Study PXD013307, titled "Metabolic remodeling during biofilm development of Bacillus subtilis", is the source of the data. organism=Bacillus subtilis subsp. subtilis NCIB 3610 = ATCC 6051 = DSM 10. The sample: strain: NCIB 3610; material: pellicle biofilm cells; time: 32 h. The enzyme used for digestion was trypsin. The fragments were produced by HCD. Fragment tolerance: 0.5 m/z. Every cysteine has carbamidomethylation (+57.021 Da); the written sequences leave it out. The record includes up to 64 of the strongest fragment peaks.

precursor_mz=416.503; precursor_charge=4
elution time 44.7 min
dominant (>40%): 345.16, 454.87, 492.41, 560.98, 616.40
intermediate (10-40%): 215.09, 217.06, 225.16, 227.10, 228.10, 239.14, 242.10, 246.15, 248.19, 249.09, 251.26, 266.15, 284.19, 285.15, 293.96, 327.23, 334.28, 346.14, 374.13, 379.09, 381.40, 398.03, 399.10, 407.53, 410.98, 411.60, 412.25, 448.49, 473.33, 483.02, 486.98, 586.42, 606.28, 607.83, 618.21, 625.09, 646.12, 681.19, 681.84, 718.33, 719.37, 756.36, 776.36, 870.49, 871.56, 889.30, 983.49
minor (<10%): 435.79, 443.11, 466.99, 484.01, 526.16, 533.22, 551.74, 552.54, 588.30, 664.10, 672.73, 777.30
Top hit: STLLQHLNGLLKPTK
Assignment confidence: 99%
Modifications: none
Elemental formula: C75H131N21O21
Monoisotopic mass: 1661.9828 Da
Matched intensity: 36%
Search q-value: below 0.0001
Precursor neutral mass: 1661.983 Da
Explained peaks:
y2	248.19
y3	345.16
y4	473.33
y5	586.42
y8	870.49
y8(2+)	435.79
y9(2+)	492.41
y10(2+)	560.98
y11(2+)	625.09
y12(2+)	681.84
b9(2+)	483.02
y3-18	327.23
b3-18	284.19
y8 M+1	871.56